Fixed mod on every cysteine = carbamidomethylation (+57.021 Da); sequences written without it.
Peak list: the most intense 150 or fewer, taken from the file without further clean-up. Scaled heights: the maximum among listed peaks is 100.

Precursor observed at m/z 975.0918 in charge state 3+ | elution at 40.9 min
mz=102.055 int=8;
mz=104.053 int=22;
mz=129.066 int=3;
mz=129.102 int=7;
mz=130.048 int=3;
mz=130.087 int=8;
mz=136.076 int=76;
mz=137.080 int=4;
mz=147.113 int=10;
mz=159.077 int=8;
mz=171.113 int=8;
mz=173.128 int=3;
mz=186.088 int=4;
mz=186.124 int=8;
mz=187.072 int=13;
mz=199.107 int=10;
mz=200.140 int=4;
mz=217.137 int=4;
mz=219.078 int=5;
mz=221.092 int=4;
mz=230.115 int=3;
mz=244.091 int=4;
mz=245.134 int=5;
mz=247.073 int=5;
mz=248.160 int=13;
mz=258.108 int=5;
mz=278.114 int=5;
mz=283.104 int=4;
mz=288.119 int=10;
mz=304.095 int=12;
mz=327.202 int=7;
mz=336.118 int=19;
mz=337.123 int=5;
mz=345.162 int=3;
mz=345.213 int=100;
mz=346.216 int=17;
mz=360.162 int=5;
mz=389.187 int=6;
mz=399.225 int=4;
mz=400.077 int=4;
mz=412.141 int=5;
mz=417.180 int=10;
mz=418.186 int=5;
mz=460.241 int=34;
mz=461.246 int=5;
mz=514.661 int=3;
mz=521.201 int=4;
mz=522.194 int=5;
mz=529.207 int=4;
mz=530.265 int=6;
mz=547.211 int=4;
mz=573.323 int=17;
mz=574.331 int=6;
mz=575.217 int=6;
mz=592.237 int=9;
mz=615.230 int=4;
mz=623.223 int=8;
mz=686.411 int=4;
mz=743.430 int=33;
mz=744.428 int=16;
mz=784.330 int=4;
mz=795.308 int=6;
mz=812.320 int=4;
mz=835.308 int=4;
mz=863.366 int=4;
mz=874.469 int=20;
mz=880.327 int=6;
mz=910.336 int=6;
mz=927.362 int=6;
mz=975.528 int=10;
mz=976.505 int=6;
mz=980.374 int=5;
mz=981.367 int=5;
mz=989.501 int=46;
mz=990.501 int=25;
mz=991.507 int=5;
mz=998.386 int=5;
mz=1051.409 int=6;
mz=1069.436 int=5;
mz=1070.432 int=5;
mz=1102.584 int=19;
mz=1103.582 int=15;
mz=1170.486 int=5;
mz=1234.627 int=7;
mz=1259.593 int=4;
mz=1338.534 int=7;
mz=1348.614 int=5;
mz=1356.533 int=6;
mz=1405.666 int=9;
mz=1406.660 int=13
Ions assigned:
ion	m/z
y1+	147.113
y2+	248.160
y3+	345.213
y4+	460.241
y5+	573.323
y6+	686.411
y7+	743.430
y8+	874.469
y9+	989.501
y10+	1102.584
y13+	1405.666
b2+	129.066
b3+	258.108
b6+	592.237
b8+	812.320
y1-H2O+	129.102
y1-NH3+	130.087
y3-H2O+	327.202
b10-NH3+	980.374
b11-NH3+	1051.409
b14-NH3+	1338.534
a3+	230.115
a8+	784.330
internal-TG	159.077
internal-GI	171.113
internal-NA	186.088
internal-GE	187.072
internal-PT	199.107
internal-DM-CO	219.078
internal-YG	221.092
internal-GEG	244.091
internal-DM	247.073
internal-NY	278.114
internal-TGE	288.119
internal-GDM	304.095
internal-YGD	336.118
internal-GILD	399.225
internal-GDMI	417.180
imm. E	102.055
imm. M	104.053
imm. Y	136.076
imm. Y isotope	137.080
internal-YGD isotope	337.123
y3+ isotope	346.216
internal-GDMI isotope	418.186
y4+ isotope	461.246
y5+ isotope	574.331
y7+ isotope	744.428
y9+ isotope	990.501
y9+ 2nd isotope	991.507
y10+ isotope	1103.582
y13+ isotope	1406.660
Ranked matches:
  AGEGNYGYNAATGEYGDMIDMGILDPTK (prob. 99%)
PTMs: none | Molecular formula: C125H187N31O46S2 | Calculated monoisotopic mass: 2922.2688 Da | Precursor error: -5.2 ppm | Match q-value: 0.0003 | Species: Vibrio anguillarum | Measured neutral mass: 2922.254 Da | Residues whose order the peaks leave open: A1-G2, G4-Y6, G7-Y8, N9-Y15, G16-M18

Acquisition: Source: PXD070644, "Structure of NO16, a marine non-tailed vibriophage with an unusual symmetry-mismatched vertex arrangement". The study's record names Vibrio anguillarum and Elsinorevirus NO16. Conditions of this sample: material: SDS-PAGE gel band (60 kDa) of purified phage preparation; extract: in-gel trypsin digestion. The proteins underwent trypsin digestion. Fragmentation was carried out by HCD, with Orbitrap Exploris 240 as the instrument.